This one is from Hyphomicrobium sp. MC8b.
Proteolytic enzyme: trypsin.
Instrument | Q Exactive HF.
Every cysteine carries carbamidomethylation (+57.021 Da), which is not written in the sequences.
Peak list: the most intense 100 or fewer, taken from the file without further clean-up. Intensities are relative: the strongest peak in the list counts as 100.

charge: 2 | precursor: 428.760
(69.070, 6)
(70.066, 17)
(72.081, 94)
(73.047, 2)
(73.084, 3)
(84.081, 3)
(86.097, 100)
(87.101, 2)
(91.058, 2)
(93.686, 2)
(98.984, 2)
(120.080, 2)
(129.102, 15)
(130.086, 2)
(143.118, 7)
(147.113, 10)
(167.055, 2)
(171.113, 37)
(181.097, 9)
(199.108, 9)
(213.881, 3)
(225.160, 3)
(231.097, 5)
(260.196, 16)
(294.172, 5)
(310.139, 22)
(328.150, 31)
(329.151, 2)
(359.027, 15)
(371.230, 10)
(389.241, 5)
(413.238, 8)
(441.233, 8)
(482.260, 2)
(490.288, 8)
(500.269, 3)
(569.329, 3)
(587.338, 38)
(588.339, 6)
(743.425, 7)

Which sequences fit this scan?
1. IGVPTEIK, 0.99

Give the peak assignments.
- 147.11: y1
- 260.20: y2
- 389.24: y3
- 490.29: y4
- 587.34: y5
- 294.17: y5++
- 743.43: y7
- 171.11: b2
- 129.10: y1-H2O
- 130.09: y1-NH3
- 371.23: y3-H2O
- 569.33: y5-H2O
- 143.12: a2
- 181.10: PT-H2O internal
- 199.11: PT internal
- 231.10: TE internal
- 310.14: PTE-H2O internal
- 328.15: PTE internal
- 441.23: PTEI internal
- 70.07: Imm-P
- 72.08: Imm-V
- 84.08: Imm-K-NH3
- 86.10: Imm-L/I
- 73.08: Imm-V isotope
- 87.10: Imm-L/I isotope
- 329.15: PTE internal isotope
- 588.34: y5 isotope